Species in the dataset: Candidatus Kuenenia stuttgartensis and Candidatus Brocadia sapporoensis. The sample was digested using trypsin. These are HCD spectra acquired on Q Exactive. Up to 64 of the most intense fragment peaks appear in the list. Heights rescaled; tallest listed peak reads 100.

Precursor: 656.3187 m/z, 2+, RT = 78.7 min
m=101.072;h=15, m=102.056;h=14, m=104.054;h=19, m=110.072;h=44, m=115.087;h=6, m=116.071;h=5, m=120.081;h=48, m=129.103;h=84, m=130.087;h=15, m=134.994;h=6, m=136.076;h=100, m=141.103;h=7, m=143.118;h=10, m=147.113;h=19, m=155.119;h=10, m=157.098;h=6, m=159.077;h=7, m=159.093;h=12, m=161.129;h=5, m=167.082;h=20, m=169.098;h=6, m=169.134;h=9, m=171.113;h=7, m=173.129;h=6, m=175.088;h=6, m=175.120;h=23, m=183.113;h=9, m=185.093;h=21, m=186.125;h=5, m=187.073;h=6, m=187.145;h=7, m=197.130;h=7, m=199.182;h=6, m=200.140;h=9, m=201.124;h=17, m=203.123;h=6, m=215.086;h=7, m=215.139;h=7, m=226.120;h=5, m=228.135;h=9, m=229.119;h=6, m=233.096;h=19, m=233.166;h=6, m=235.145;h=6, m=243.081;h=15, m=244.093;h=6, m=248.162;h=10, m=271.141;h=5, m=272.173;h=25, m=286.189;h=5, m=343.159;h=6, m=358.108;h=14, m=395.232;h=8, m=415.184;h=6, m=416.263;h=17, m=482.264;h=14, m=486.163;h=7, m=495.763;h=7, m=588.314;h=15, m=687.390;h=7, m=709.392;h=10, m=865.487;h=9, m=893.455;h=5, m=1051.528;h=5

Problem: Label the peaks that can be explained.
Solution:
  147.113 y1 +K
  248.162 y2 +T
  395.232 y3 +F
  482.264 y4 +S
  709.392 y6 +NL
  865.487 y8 +GV
  1051.528 y10 +DA
  129.103 y1-18
  130.087 y1-17
  243.081 b2-18
  358.108 b3-18
  486.163 b5-18
  102.056 a1
  233.096 a2
  228.135 int AGV
  244.093 int DAG
  271.141 int GVN
  104.054 Imm-M
  120.081 Imm-F

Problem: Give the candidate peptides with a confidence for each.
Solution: EMDAGVNLSFTK (very strong)